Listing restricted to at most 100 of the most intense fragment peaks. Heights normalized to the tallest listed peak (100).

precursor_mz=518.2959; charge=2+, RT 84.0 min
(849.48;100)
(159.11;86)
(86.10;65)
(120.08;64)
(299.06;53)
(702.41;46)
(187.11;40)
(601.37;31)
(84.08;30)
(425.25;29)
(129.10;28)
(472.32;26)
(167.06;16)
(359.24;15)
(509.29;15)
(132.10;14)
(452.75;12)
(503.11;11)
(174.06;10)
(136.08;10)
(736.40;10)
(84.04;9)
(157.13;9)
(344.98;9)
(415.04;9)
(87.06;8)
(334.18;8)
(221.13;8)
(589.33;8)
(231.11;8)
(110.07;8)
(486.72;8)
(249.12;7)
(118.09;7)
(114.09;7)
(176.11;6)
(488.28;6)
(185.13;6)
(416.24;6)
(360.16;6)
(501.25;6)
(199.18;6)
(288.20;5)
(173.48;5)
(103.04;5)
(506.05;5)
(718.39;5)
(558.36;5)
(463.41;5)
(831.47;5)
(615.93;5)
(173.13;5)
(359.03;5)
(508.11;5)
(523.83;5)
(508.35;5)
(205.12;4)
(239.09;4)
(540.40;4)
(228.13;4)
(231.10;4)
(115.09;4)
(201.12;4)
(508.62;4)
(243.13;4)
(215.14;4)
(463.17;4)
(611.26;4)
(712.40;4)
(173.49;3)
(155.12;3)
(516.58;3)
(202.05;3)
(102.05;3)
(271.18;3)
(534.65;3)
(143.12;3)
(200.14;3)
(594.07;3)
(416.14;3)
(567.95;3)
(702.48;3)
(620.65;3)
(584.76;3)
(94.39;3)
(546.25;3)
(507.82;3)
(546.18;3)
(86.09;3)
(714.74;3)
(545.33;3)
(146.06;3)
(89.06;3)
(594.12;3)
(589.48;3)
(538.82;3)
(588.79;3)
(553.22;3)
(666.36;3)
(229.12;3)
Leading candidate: SVFTEIARL
Confidence: 99%
Modifications: none; Elemental formula: C47H78N12O14; Precursor mass error: +1.2 ppm; Matched intensity: 59%; Backbone bonds with an ion: 7 of 8; Source protein: Protocadherin-16 (DCHS1, Q96JQ0); Residues: 3178-3186; Neutral mass: 1034.577 Da
Assignments: y7 = 849.48 | a2 = 159.11 | Imm-L/I = 86.10 | Imm-F = 120.08 | y6 = 702.41 | b2 = 187.11 | y5 = 601.37 | y7²⁺ = 425.25 | y4 = 472.32 | y3 = 359.24 | parent-H2O²⁺ = 509.29 | y1 = 132.10 | b8²⁺ = 452.75 | Imm-E-H2O = 84.04 | IA-CO internal = 157.13 | b3 = 334.18 | FT-CO internal = 221.13 | FT-H2O internal = 231.11 | FT internal = 249.12 | y1-H2O = 114.09 | IA internal = 185.13 | y7-H2O²⁺ = 416.24 | y2 = 288.20 | y7-H2O = 831.47 | TE internal = 231.10 | EI internal = 243.13 | EI-CO internal = 215.14 | Imm-E = 102.05 | y2-NH3 = 271.18 | b5-H2O = 546.25

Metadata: The sample derives from Homo sapiens. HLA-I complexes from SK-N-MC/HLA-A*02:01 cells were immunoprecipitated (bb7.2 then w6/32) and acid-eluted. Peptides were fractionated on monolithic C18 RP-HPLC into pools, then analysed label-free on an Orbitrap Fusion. The workflow contained no protease digestion step. The measurements used Orbitrap Fusion as the mass spectrometer and HCD for fragmentation.